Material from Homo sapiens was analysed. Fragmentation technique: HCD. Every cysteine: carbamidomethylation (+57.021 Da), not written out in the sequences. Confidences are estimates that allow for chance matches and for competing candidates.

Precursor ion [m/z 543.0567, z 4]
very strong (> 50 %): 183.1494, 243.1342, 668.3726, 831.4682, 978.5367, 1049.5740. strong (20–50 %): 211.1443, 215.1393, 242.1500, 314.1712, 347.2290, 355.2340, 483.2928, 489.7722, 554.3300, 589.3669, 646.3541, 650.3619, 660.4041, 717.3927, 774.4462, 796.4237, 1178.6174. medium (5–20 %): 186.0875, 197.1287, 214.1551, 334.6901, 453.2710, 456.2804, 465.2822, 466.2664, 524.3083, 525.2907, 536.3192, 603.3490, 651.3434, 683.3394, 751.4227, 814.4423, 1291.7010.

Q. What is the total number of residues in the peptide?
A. 20 residues in total.

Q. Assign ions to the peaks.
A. 589.3669: y5, 197.1287: y5(3+), 660.4041: y6, 774.4462: y7, 831.4682: y8, 978.5367: y9, 489.7722: y9(2+), 1049.5740: y10, 525.2907: y10(2+), 1178.6174: y11, 1291.7010: y12, 646.3541: y12(2+), 751.4227: y14(2+), 242.1500: b2, 355.2340: b3, 483.2928: b4, 554.3300: b5, 668.3726: b6, 814.4423: y8-NH3, 465.2822: b4-H2O, 466.2664: b4-NH3, 536.3192: b5-H2O, 650.3619: b6-H2O, 651.3434: b6-NH3, 214.1551: a2, 183.1494: PI-CO internal, 186.0875: AN internal, 211.1443: PI internal, 215.1393: LE-CO internal, 243.1342: LE internal, 314.1712: LEA internal, 453.2710: PILE internal, 524.3083: PILEA internal

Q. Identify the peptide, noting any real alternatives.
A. {"QLLQANPILEAFGNAKTVKN": 0.99}

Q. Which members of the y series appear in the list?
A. y5, y6, y7, y8, y9, y10, y11, y12 and y14.